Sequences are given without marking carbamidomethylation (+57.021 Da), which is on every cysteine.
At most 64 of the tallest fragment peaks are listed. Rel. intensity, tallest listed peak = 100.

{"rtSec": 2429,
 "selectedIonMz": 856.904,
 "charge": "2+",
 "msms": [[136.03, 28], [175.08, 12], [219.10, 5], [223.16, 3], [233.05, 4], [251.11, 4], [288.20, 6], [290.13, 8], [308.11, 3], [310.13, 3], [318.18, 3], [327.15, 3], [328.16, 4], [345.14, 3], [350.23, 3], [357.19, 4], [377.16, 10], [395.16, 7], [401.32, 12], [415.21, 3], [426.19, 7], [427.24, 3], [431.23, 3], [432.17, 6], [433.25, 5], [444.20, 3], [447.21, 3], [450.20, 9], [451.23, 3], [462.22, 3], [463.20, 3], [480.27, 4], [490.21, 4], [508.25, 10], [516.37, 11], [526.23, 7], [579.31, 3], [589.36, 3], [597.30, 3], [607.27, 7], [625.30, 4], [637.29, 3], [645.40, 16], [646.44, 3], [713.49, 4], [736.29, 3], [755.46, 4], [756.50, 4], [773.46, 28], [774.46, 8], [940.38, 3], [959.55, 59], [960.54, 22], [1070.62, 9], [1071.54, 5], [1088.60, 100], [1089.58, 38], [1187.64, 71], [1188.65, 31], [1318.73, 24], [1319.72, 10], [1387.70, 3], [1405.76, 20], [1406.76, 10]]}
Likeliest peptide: GSYSMVEWQEDLIR
P(correct): 99%
Competing matches: nothing close
Molecular formula: C75H113N19O25S | Calculated monoisotopic mass: 1711.7876 Da | Intensity explained: 84% | Bonds covered: 11 of 13 | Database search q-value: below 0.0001 | Organism: Nitrosopumilus maritimus | Observed mass: 1711.793 Da | Stretches of unproven order: G1-Y3
Fragment ions:
Imm-Y 136.03
y1 175.08
y2 288.20
b3-H2O 290.13
b3 308.11
b4-H2O 377.16
b4 395.16
y3 401.32
y7 2+ 480.27
b5-H2O 508.25
y4 516.37
b5 526.23
a6 597.30
b6-H2O 607.27
b6 625.30
y5 645.40
y5 isotope 646.44
b7-H2O 736.29
y6-H2O 755.46
y6-NH3 756.50
y6 773.46
y6 isotope 774.46
b8 940.38
y7 959.55
y7 isotope 960.54
y8-H2O 1070.62
y8 1088.60
y8 isotope 1089.58
y9 1187.64
y9 isotope 1188.65
y10 1318.73
y10 isotope 1319.72
y11-H2O 1387.70
y11 1405.76
y11 isotope 1406.76

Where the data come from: Source organism: Nitrosopumilus maritimus SCM1. Peptides were generated by digestion with trypsin. MS used: Orbitrap Fusion. The fragment scans are low resolution (about ±0.5 m/z).